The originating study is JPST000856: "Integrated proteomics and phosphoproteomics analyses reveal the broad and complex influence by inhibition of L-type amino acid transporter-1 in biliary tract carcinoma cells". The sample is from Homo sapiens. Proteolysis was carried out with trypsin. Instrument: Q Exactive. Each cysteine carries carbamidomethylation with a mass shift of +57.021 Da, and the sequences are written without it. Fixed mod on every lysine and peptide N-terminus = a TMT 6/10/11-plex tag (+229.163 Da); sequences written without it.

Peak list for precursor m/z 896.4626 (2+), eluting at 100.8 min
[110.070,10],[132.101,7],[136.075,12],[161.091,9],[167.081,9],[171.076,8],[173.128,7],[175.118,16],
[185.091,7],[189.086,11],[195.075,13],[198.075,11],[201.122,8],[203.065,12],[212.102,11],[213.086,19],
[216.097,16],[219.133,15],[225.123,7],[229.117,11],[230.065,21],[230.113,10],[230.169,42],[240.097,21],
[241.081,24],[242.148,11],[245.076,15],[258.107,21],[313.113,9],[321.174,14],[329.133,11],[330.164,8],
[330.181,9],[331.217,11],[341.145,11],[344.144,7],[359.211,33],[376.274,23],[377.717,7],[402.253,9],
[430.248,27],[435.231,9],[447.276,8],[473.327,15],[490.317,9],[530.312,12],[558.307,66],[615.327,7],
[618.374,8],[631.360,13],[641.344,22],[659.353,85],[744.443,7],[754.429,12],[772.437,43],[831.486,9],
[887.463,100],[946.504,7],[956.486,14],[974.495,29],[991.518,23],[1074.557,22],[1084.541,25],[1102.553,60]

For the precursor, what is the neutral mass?
From (m/z − 1.00728) × 2 we get 1790.911 Da.

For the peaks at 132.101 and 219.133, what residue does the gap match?
The separation is 87.032, consistent with serine (S) at residue mass 87.032.

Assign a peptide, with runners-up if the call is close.
EAQTLDSQIQETSI, 99%

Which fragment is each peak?
132.10 = y1 | 161.09 = internal-TS-CO | 171.08 = internal-TS-H2O | 189.09 = internal-TS | 201.12 = y2-H2O | 203.07 = internal-DS | 212.10 = internal-QT-H2O | 216.10 = internal-SQ | 219.13 = y2 | 229.12 = internal-LD | 230.11 = internal-QT | 230.17 = whole tag | 240.10 = internal-QE-H2O | 242.15 = internal-QI | 258.11 = internal-QE | 330.16 = internal-TLD | 331.22 = a1 | 359.21 = b1 | 402.25 = a2 | 430.25 = b2 | 530.31 = a3 | 558.31 = b3 | 631.36 = a4 | 641.34 = b4-H2O | 659.35 = b4 | 744.44 = a5 | 754.43 = b5-H2O | 772.44 = b5 | 887.46 = b6 | 946.50 = a7 | 956.49 = b7-H2O | 974.50 = b7 | 1074.56 = a8 | 1084.54 = b8-H2O | 1102.55 = b8